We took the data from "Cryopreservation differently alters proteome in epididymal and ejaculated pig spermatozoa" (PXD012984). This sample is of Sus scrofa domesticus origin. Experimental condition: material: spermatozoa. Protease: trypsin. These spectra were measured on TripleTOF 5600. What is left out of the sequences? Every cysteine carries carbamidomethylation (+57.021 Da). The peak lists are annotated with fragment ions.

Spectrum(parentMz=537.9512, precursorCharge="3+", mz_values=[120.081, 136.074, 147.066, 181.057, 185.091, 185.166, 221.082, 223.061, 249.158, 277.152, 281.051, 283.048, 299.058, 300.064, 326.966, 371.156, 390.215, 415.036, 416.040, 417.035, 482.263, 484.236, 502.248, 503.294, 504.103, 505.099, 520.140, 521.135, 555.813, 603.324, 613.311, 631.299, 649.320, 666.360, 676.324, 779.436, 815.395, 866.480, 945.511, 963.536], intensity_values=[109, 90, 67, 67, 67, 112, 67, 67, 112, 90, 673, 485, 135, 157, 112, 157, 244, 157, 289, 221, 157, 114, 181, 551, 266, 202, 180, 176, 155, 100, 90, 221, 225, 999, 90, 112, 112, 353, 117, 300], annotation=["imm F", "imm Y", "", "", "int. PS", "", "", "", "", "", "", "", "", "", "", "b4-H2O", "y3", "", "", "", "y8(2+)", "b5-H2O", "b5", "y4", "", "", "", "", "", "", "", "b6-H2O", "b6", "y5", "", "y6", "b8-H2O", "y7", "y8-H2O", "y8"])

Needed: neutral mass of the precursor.
1610.832 Da = 3 × (m/z − 1.00728).

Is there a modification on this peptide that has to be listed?
Nope.

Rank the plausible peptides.
ESTALFPSIYLNTR (prob. 99%)

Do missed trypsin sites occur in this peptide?
None were missed.

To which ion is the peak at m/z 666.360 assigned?
The signal at m/z 666.360 corresponds to y5, namely the last 5 residues (YLNTR), charge 1+.